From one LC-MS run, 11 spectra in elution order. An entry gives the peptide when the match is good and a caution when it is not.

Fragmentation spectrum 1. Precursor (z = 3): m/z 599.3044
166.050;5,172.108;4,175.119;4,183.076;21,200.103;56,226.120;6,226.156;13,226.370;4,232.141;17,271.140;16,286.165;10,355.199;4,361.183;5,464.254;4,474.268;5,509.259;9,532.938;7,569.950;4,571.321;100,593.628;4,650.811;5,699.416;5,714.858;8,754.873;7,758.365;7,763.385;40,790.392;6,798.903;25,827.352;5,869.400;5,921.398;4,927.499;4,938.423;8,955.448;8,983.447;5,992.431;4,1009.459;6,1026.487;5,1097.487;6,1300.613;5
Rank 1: no peptide assigned

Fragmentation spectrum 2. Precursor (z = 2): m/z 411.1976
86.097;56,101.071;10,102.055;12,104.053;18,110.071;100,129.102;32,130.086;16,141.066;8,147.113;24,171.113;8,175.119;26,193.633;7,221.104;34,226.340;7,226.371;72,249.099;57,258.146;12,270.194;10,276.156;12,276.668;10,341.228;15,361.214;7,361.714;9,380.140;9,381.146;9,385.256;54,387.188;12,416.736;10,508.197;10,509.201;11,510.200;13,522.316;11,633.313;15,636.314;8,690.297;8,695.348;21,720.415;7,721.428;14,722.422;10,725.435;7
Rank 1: TSDIEEK
Posterior probability: 70%
Could also be: anything else, probability 30%
Assignments:
mz,ion
86.097,imm. L/I
102.055,imm. E
129.102,y1-H2O
130.086,y1-NH3
147.113,y1
258.146,y2-H2O
276.156,y2
387.188,y3-H2O
633.313,y5

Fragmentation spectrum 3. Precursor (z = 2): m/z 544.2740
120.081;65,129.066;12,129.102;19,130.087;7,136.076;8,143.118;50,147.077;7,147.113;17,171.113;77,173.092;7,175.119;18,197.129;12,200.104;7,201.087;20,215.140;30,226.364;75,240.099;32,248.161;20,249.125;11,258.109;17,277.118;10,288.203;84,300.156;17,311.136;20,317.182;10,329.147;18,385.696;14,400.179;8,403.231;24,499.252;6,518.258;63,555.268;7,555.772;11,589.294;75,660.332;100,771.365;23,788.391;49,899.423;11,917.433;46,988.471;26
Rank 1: VAEQAAN[+0.9840]DLR
Posterior probability: 99%
Could also be: nothing close
Intensity explained: 71% | Bond coverage: 9 of 9 | Order not shown by the fragments: none
Assignments:
mz,ion
143.118,a2
171.113,b2
173.092,internal AE-CO
175.119,y1
200.104,internal QA
201.087,internal AE
240.099,internal EQ-H2O
258.109,internal EQ
288.203,y2
300.156,b3
311.136,internal AEQ-H2O
329.147,internal AEQ
385.696,y7-H2O^2+
403.231,y3
499.252,b5
518.258,y4
589.294,y5
660.332,y6
771.365,y7-NH3
788.391,y7
899.423,y8-H2O
917.433,y8
988.471,y9

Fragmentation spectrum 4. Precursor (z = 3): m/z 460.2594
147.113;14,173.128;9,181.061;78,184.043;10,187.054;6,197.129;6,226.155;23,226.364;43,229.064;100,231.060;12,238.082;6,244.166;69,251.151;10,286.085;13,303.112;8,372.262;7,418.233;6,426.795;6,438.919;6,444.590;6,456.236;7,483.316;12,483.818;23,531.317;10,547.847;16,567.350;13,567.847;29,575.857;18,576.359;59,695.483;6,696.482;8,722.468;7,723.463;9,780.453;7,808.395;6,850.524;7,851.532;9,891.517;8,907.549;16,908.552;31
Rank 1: MN[-17.0265]GQNRPLIKPK
Posterior probability: 65%
Could also be: MNGQ[-17.0265]NRPLIKPK, probability 5%; anything else, probability 30%
Assignments for the first candidate:
mz,ion
147.113,y1
226.155,y2-H2O
229.064,b2
244.166,y2
286.085,b3
372.262,y3
483.316,y8^2+
575.857,y10^2+
695.483,y6

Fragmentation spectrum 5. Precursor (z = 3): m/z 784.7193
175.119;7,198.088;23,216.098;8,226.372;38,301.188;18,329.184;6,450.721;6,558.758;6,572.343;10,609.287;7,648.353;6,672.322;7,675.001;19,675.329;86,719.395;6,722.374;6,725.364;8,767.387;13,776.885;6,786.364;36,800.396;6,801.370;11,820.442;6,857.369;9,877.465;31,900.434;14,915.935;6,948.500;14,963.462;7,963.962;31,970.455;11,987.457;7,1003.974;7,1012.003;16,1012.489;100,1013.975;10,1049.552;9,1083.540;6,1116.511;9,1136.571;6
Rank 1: ASGLPPTESN[+0.9840]C[+57.0215]EVPRPSTAPQR
Posterior probability: 35%
Could also be: ASGLPPTESNC[+57.0215]EVPRPSTAPQ[+0.9840]R, probability 15%; ASGLPPTESNC[+57.0215]EVPRPSTAPQR via the M+1 peak, probability 10%; anything else, probability 40%
Assignments for the first candidate:
mz,ion
175.119,y1
198.088,b3-H2O
216.098,b3
301.188,a4
329.184,b4
800.396,y14^2+
963.962,y17^2+
1003.974,y18-NH3^2+
1012.489,y18^2+

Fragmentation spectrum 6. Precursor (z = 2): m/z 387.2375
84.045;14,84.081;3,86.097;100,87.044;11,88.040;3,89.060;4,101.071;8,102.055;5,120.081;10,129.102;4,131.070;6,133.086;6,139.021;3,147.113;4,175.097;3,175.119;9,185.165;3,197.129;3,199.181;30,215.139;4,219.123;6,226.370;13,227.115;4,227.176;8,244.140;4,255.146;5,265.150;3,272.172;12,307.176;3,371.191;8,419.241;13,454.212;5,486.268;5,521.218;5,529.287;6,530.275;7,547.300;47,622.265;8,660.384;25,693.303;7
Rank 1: unknown

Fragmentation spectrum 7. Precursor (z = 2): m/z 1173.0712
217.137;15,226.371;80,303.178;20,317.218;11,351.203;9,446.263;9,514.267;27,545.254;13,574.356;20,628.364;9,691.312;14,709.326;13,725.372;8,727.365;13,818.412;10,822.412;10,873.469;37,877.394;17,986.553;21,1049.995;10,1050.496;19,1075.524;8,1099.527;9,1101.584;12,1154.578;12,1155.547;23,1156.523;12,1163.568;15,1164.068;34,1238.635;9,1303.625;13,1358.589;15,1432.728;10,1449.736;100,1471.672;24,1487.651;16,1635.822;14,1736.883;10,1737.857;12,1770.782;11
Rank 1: MISEFTWPNHDLPSDKEAVK via the M+1 peak
Posterior probability: 99%
Could also be: nothing close
Intensity explained: 56% | Bond coverage: 10 of 19 | Order not shown by the fragments: M1-T6, P8-N9, P13-D15, A18-V19
Assignments:
mz,ion
217.137,a2
317.218,y3
446.263,y4
574.356,y5
691.312,b6-H2O
709.326,b6
725.372,y13^2+
818.412,y14^2+
873.469,y8
877.394,b7-H2O
986.553,y9
1099.527,b19^2+
1101.584,y10
1163.568,precursor-H2O^2+
1164.068,precursor-NH3^2+
1238.635,y11
1358.589,b11
1449.736,y13
1471.672,b12
1635.822,y14
1770.782,b15

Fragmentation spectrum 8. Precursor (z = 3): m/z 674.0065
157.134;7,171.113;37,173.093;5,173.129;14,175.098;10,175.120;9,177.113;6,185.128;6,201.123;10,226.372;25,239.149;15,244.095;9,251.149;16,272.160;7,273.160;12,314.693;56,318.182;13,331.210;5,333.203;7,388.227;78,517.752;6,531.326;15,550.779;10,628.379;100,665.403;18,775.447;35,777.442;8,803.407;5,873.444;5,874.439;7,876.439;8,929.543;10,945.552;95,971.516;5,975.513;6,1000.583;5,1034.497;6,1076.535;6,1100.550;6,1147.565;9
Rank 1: unidentified

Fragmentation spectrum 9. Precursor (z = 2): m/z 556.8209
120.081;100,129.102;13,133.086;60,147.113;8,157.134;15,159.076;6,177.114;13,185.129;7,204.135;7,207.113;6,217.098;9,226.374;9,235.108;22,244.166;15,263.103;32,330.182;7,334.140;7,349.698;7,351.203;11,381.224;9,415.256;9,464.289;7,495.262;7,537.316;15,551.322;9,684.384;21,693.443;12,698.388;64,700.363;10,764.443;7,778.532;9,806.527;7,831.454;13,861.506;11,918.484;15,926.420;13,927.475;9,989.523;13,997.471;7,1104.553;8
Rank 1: EKRFSLFGK via the M+1 peak
Posterior probability: 99%
Could also be: nothing close
Intensity explained: 38% | Bond coverage: 6 of 8 | Order not shown by the fragments: E1-R3
Assignments:
mz,ion
120.081,imm. F
129.102,y1-H2O
147.113,y1
204.135,y2
349.698,y6^2+
351.203,y3
381.224,b6^2+
464.289,y4
495.262,internal FSLF
551.322,y5
698.388,y6

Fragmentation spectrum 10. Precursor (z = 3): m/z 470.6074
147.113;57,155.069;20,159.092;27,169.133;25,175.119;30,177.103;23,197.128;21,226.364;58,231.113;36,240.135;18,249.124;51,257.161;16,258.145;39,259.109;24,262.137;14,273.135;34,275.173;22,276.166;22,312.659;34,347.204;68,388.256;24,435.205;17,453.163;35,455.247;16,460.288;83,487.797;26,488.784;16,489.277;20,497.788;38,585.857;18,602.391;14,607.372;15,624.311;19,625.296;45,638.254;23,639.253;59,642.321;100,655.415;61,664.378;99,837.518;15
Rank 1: QRLEDLAT[-18.0106]LIQK
Posterior probability: 60%
Could also be: anything else, probability 40%
Assignments:
mz,ion
147.113,y1
257.161,y2-H2O
258.145,y2-NH3
275.173,y2
312.659,b5-H2O^2+
388.256,y3
455.247,b8^2+
497.788,y9-H2O^2+
624.311,b5-H2O
625.296,b5-NH3
642.321,b5
655.415,y6

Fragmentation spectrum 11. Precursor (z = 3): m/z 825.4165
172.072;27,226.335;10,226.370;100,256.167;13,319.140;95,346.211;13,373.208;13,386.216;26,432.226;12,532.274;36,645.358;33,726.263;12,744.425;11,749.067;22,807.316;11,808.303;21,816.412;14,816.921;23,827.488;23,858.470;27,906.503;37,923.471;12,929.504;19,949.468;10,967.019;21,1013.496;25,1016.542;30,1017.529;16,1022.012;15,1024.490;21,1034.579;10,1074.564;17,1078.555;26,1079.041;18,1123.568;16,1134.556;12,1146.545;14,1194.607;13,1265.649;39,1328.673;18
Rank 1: NGFIQS[+27.9949]LKDDPSQSANVLGEAQK
Posterior probability: 80%
Could also be: anything else, probability 20%
Assignments:
mz,ion
172.072,b2
319.140,b3
346.211,y3
432.226,b4
532.274,y5
645.358,y6
744.425,y7
858.470,y8
929.504,y9
949.468,y18-NH3^2+
1013.496,b9-H2O
1016.542,y10
1022.012,y19^2+
1078.555,y20^2+
1146.545,b10
1328.673,y13

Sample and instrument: Sampled organism(s): Homo sapiens. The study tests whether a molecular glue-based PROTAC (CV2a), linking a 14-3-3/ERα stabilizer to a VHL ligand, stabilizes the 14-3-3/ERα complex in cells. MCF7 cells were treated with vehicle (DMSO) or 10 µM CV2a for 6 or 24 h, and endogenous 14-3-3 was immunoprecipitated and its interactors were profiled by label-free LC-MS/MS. Experimental condition: strain: MCF7; material: cells; extract: pan-14-3-3 immunoprecipitation. Peptides were produced with trypsin as the protease. MS/MS on Orbitrap Exploris 480, fragmentation by HCD.